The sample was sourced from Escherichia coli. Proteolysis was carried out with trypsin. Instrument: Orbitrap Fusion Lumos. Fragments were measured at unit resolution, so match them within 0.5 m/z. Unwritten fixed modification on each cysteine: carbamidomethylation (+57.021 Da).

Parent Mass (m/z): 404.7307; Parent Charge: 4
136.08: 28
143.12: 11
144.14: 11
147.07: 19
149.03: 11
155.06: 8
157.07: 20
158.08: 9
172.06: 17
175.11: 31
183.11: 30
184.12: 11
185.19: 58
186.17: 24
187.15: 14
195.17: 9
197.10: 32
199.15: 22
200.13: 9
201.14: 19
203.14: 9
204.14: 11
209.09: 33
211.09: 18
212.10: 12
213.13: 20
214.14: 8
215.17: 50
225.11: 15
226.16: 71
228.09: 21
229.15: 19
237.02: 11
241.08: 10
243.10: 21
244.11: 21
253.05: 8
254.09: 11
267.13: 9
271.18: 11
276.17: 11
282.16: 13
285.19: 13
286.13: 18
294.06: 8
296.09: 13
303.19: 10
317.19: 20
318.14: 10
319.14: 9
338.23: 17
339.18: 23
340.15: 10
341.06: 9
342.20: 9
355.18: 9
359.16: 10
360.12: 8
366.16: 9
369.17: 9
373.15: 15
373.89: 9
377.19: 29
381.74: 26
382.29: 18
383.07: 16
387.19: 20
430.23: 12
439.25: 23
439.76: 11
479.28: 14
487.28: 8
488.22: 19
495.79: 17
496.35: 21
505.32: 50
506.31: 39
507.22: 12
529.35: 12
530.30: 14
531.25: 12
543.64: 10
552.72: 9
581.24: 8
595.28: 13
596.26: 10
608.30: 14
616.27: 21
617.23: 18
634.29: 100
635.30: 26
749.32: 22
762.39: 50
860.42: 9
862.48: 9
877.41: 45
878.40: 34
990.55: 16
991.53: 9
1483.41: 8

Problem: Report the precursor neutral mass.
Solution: The m/z less the proton mass (1.00728), all multiplied by 4, is 1614.894 Da.

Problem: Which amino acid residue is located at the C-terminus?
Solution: Lysine [K].

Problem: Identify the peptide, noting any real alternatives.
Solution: LNGVELLDKETTRK
ID confidence: 99%

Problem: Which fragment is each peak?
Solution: y5 at 634.29, y6 at 762.39, y4 at 505.32, y7 at 877.41, y6 2+ at 381.74, y5 isotope at 635.30, y7 2+ at 439.25, b2 at 228.09, y3-NH3 at 387.19, y4-NH3 at 488.22, y1 at 147.07, b2-NH3 at 211.09, y2-NH3 at 286.13, y8 2+ at 495.79, y8 at 990.55, b3 or y2-H2O at 285.19, y2 at 303.19, b3-H2O at 267.13, y8 isotope at 991.53, b4-H2O at 366.16

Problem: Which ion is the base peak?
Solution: The peak at m/z 634.29 is the ion y5, which here means the last 5 residues (ETTRK), charge 1+.

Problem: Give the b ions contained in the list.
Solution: b2.

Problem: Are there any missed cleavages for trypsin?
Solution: 2; cleavage was missed after K9 and R13.

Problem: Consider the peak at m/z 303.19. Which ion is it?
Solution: m/z 303.19 is labelled y2, which refers to the last 2 residues (RK), charge 1+.